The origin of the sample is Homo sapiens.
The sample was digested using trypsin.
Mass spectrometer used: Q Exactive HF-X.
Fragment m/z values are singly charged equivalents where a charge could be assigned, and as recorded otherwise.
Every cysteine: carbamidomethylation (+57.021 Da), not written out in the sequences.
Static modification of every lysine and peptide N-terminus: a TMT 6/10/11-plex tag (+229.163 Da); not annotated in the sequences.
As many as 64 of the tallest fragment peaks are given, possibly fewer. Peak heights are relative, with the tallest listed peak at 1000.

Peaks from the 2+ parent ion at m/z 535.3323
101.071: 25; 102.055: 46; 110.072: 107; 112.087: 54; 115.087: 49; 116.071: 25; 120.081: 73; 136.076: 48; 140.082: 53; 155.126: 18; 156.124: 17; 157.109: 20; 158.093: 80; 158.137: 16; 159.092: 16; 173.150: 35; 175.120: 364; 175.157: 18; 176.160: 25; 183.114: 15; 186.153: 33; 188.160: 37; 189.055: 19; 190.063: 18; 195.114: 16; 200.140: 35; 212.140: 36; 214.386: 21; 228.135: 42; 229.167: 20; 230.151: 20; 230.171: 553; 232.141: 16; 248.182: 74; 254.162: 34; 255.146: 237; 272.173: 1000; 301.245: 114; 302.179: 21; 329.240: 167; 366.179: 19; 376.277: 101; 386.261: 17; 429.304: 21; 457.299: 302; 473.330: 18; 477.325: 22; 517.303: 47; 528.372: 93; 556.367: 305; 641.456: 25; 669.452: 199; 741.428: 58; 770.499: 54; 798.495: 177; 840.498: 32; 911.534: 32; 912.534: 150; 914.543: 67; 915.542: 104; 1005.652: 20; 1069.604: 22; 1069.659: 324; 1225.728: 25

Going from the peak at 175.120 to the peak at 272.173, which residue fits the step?
Gap 97.053: proline (P), residue mass 97.053.

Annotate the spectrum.
immonium Q at 101.071, immonium E at 102.055, immonium R-NH3 at 112.087, y1-H2O at 157.109, y1-NH3 at 158.093, y1 at 175.120, int(QV-CO) at 200.140, int(QV) at 228.135, whole tag at 230.171, y2-H2O at 254.162, y2-NH3 at 255.146, y2 at 272.173, a1 at 301.245, b1 at 329.240, a2 at 429.304, b2 at 457.299, a3 at 528.372, b3 at 556.367, a4 at 641.456, b4 at 669.452, y6 at 741.428, a5 at 770.499, b5 at 798.495, p at 1069.659

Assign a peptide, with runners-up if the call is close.
VQVLEPR
Chance of being right: 98%
Not ruled out: n/a

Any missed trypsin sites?
Missed sites: 0.

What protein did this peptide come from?
Peroxisomal ATPase PEX6 (PEX6, Q13608), residues 242 to 248.